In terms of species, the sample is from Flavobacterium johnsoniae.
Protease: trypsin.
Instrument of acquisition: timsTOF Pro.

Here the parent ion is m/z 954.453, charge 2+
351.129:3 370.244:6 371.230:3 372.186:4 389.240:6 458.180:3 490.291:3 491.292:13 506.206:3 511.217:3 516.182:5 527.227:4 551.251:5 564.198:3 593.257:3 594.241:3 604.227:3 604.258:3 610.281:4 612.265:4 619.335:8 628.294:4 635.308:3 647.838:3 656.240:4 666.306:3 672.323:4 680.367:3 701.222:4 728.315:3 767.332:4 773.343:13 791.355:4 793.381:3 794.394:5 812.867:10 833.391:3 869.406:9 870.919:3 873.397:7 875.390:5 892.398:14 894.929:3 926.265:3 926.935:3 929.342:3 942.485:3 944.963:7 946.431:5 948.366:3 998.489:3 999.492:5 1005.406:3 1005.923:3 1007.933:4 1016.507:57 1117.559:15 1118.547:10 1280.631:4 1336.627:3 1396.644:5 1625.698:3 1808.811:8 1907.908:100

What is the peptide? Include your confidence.
* VALNDDYTPNWETIEK (prob. 0.99)

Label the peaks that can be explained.
371.230: y3-H2O
389.240: y3
490.291: y4
527.227: internal-PNWE
610.281: b6-H2O
619.335: y5
628.294: b6
773.343: b7-H2O
791.355: b7
812.867: y13++
869.406: y14++
875.390: b8-NH3
892.398: b8
998.489: y8-H2O
999.492: y8-NH3
1016.507: y8
1117.559: y9
1280.631: y10
1808.811: y15
1907.908: precursor

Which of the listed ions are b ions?
b6, b7 and b8.

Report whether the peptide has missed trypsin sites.
Count: 0.

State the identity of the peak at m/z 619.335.
m/z 619.335 corresponds to y5, i.e. the last 5 residues (ETIEK), charge 1+.